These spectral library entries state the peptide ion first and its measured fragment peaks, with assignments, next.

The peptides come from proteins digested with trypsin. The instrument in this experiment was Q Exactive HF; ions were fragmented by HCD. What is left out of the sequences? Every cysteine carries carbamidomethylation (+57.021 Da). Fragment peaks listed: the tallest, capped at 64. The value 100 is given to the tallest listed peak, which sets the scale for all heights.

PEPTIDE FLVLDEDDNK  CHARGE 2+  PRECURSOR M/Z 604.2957
101.071/4
102.056/2 <immonium E>
120.081/100 <immonium F>
129.102/15 <y1-H2O>
130.087/3 <y1-NH3>
133.061/6
136.076/28
143.118/4
147.102/2
147.113/4 <y1>
156.089/2
157.134/4
159.113/6
169.098/2
171.149/3
173.129/29
175.119/7
185.129/3
185.165/14 <internal-LV-CO>
197.165/3
201.123/10 <internal-LD-CO>
213.160/8 <internal-LV>
216.099/4
217.099/3
229.118/3 <internal-LD>
233.165/87 <a2>
235.144/4
244.129/3 <y2-NH3>
245.077/4 <internal-DE>
249.160/32
258.145/6
261.159/68 <b2>
263.139/8
277.154/25
328.187/3 <internal-VLD>
341.255/5
360.104/2 <internal-DED>
360.226/7 <b3>
376.183/5 <y3>
376.224/6
408.699/2
445.101/3
472.277/3
475.130/3 <internal-DEDD>
491.206/5 <y4>
505.234/4
539.234/2
618.319/10
620.251/9 <y5>
733.347/13
735.278/22 <y6>
774.384/3
831.327/2 <y7-NH3>
832.417/17 <b7>
838.378/4
848.362/29 <y7>
873.417/2
874.410/4
931.484/24
944.480/5
947.427/33 <b8>
1008.492/6
1060.505/3 <y9>
1094.542/5
Assignment confidence: 99%

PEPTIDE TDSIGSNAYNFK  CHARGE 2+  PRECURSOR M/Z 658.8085
102.056/13
102.064/11
108.523/12
120.081/13 <immonium F>
122.469/12
129.066/13
129.102/27 <y1-H2O>
133.061/26
147.112/20 <y1>
155.117/15
159.091/15
171.077/20
173.128/53 <internal-SI-CO>
183.112/25 <internal-SI-H2O>
186.124/26
189.087/25 <a2>
197.048/12
200.140/20
201.124/18 <internal-SI>
214.118/17
217.082/100 <b2>
228.135/13
246.181/21
286.104/61 <b3-H2O>
304.113/49 <b3>
308.125/18
330.141/20 <internal-GSNA>
342.168/36
371.190/27
385.209/27
408.224/26 <y3>
412.210/18
413.155/13
413.204/72 <y7-H2O++>
512.280/14
534.203/12
571.289/23 <y4>
650.243/15
843.399/24 <y7>
900.415/99 <y8>
1100.517/17
Assignment confidence: 99%

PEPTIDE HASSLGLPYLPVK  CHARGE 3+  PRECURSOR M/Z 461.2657
110.072/47 <immonium H>
120.081/8
129.102/21 <y1-H2O>
130.050/13
130.086/17 <y1-NH3>
133.061/6
133.086/26
136.076/9 <immonium Y>
136.087/3
143.118/5
147.076/22
147.101/5
147.113/40 <y1>
169.133/22 <internal-PV-CO>
173.128/5
177.112/12
181.109/13 <a2>
182.590/6
195.087/4
197.128/23 <internal-PV>
209.103/41 <b2>
211.144/7 <internal-LP>
233.128/36 <internal-PY-CO>
233.165/3
234.632/4
246.181/9 <y2>
248.114/6
260.160/4
261.123/42 <internal-PY>
278.124/3 <b3-H2O>
296.136/5 <b3>
310.212/4 <internal-LPV>
325.224/5 <y3-H2O>
343.234/100 <y3>
348.153/3
358.720/49 <y6++>
359.029/8
365.156/8 <b4-H2O>
366.165/9
374.207/19 <internal-LPY>
383.166/17 <b4>
443.272/3
456.318/23 <y4>
466.240/4
468.254/4 <a5>
471.259/10 <internal-PYLP>
478.239/3 <b5-H2O>
482.237/3
496.252/4 <b5>
507.265/3
517.251/4
525.277/13 <a6>
532.241/7
535.261/24 <b6-H2O>
542.333/3
550.246/5
553.272/76 <b6>
570.327/4 <internal-PYLPV>
619.381/19 <y5>
638.365/8 <a7>
645.326/5
648.348/5 <b7-H2O>
666.355/9 <b7>
716.434/55 <y6>
Assignment confidence: 99%